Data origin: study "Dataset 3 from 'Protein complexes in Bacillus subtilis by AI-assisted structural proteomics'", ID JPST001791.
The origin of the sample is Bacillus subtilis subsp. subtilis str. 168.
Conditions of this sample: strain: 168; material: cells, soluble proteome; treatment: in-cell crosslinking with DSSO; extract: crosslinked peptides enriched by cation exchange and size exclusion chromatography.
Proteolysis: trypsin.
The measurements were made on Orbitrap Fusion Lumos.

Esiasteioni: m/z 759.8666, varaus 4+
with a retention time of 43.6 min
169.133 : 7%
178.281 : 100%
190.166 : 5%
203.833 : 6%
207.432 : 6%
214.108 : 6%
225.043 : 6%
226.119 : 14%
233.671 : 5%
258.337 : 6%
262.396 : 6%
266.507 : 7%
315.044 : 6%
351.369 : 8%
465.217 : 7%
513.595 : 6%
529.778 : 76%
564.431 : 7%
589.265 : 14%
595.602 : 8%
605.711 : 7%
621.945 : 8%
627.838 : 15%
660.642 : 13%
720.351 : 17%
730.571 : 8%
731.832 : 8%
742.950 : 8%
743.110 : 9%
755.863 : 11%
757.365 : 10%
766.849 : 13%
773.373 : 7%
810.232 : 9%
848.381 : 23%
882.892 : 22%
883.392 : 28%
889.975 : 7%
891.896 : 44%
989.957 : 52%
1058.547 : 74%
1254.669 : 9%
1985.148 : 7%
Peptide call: RAFDGDKGPNTGGMGAYSPVPQISEETVR
Reliability: 0.60
Precursor neutral mass: 3035.437 Da
Peak labels: y6 at 720.351, y9 +PQI at 1058.547, y9(2+) at 529.778, y11 +PV at 1254.669, y11(2+) at 627.838, b16(2+) at 766.849, b17(2+) +Y at 848.381, b18(2+) +S at 891.896, b20(2+) +PV at 989.957, b18-18(2+) at 882.892, int(PQ) at 226.119, b18-18(2+) isotope at 883.392